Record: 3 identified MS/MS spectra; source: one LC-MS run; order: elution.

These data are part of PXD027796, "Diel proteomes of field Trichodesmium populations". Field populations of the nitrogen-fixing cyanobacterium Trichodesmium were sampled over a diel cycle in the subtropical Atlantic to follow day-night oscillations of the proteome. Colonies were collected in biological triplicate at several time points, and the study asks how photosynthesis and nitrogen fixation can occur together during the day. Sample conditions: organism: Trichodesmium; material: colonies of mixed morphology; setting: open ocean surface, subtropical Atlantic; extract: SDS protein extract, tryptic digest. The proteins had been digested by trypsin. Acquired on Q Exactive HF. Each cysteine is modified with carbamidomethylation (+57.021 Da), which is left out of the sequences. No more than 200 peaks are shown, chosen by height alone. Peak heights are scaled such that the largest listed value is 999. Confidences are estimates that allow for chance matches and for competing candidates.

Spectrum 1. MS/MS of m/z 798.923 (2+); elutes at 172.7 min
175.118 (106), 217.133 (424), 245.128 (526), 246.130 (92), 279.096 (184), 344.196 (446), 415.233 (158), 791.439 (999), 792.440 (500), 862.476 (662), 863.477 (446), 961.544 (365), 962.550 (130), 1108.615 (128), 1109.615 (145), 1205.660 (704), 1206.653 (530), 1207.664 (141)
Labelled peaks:
y1 +R 175.118
y7 791.439
y8 +A 862.476
y9 +V 961.544
y10 +F 1108.615
y11 +P 1205.660
b2 +YD 279.096
int(PF-CO) 217.133
int(PF) 245.128
int(PFV) 344.196
int(PFVA) 415.233
int(PF) M+1 246.130
y7 M+1 792.440
y8 M+1 863.477
y9 M+1 962.550
y10 M+1 1109.615
y11 M+1 1206.653
y11 M+2 1207.664
Candidate peptides: {"YDIPFVAPGTYVVR": 0.99}

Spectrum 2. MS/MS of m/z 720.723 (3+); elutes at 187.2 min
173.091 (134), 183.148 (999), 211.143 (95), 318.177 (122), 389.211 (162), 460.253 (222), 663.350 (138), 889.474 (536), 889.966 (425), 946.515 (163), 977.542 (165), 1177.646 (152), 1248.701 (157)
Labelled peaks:
y3 +GNK 318.177
y4 +A 389.211
y5 +A 460.253
y9 977.542
y11 +SL 1177.646
y12 +A 1248.701
y17++ 889.474
b2 +TA 173.091
int(PI-CO) 183.148
int(PI) 211.143
Candidate peptides: {"TAPIGTEELASLKEFIAAGNK": 0.90}

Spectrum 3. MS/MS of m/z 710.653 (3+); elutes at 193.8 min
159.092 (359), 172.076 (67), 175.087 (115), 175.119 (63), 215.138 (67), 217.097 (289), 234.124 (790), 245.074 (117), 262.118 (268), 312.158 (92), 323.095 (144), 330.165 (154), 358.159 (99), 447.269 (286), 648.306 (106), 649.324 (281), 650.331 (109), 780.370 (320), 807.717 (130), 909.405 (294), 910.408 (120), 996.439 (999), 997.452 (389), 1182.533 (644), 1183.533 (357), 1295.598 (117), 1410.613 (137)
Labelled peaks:
y1 +R 175.119
y9 996.439
y10 +W 1182.533
y11 +L 1295.598
y11++ 648.306
y12 +D 1410.613
b2 +NF 262.118
a2 234.124
int(LT) 215.138
int(DE) 245.074
int(LTD) 330.165
int(DEL) 358.159
Imm-W 159.092
y10 M+1 1183.533
Candidate peptides: {"NFDELTDLWGEM[Oxidation]SDSAKR": 0.90}